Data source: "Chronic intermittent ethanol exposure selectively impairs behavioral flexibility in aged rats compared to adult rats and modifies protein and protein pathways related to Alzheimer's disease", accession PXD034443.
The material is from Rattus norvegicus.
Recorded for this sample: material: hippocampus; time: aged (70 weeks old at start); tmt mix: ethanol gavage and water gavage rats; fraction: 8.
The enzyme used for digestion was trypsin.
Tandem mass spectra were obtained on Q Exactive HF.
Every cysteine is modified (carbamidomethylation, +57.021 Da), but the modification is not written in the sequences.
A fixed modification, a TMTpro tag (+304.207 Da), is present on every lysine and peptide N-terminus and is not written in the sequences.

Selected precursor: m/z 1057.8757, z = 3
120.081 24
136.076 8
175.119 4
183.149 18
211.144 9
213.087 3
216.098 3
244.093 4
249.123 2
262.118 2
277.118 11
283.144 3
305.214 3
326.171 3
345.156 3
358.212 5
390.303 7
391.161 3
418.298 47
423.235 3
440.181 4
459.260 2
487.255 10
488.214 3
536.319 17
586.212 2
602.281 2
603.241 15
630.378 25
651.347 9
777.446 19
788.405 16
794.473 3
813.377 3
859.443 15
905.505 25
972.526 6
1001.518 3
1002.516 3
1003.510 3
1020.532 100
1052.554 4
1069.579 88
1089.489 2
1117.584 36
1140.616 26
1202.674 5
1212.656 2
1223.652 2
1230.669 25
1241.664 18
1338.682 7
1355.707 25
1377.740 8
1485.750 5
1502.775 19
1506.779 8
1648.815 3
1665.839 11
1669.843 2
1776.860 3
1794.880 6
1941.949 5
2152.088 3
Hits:
  LPDFQDPIFEYFNTAPLAHDLTFR (confidence 99%)
Elemental formula: C144[13C]7H216N32[15N]2O41 | Calculated monoisotopic mass: 3170.6038 Da | Precursor error: +0.5 ppm | Matched intensity: 97% | Bond coverage: 21 of 23 | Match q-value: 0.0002 | Order not shown by the fragments: P2-D3, T22-F23
Fragment assignments: 120.081: immonium F | 136.076: immonium Y | 175.119: y1 | 183.149: internal PI-CO | 211.144: internal PI | 213.087: internal PD | 216.098: internal NT | 244.093: internal QD | 249.123: internal TF | 262.118: internal FN | 277.118: internal FE | 305.214: intact tag | 326.171: internal DPI | 358.212: internal PIF | 390.303: a1 | 391.161: internal DFQ | 418.298: b1 | 423.235: y3 | 440.181: internal FEY | 487.255: internal PIFE | 488.214: internal PDFQ | 536.319: y4 | 603.241: internal PDFQD | 630.378: b3 | 651.347: y5 | 777.446: b4 | 788.405: y6 | 859.443: y7 | 905.505: b5 | 972.526: y8 | 1002.516: b6-H2O | 1003.510: b6-NH3 | 1020.532: b6 | 1052.554: y9-NH3 | 1069.579: y9 | 1117.584: b7 | 1140.616: y10 | 1202.674: a8 | 1212.656: b8-H2O | 1223.652: y11-H2O | 1230.669: b8 | 1241.664: y11 | 1338.682: y12-NH3 | 1355.707: y12 | 1377.740: b9 | 1485.750: y13-NH3 | 1502.775: y13 | 1506.779: b10 | 1648.815: y14-NH3 | 1665.839: y14 | 1669.843: b11 | 1776.860: y15-H2O | 1794.880: y15 | 1941.949: y16 | 2152.088: y18